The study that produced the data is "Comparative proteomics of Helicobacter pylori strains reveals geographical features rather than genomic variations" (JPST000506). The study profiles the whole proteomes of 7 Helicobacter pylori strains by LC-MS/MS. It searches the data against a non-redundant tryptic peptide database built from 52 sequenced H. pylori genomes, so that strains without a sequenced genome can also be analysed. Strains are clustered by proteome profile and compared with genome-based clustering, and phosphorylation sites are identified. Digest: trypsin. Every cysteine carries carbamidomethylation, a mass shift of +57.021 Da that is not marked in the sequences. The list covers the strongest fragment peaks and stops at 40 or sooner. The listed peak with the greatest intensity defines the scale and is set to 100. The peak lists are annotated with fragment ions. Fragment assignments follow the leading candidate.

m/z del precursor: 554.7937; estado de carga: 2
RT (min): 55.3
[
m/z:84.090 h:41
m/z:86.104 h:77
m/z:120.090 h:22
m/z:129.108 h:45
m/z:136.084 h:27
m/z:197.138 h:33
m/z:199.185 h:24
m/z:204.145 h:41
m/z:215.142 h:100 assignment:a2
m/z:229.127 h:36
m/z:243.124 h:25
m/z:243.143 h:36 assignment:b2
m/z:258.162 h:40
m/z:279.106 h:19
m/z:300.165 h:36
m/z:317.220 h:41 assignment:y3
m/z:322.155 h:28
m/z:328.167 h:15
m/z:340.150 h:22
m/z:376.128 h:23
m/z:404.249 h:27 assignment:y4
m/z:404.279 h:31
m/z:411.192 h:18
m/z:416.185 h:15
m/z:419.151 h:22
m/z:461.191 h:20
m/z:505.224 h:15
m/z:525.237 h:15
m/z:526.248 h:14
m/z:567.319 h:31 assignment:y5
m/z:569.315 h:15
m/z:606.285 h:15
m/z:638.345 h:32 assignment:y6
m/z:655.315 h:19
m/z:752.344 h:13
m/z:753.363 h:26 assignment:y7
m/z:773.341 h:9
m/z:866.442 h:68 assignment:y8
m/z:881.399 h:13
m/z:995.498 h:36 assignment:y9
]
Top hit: LELDAYSLGK [firm, 99%]
PTMs: none
Calculated monoisotopic mass: 1107.5812 Da
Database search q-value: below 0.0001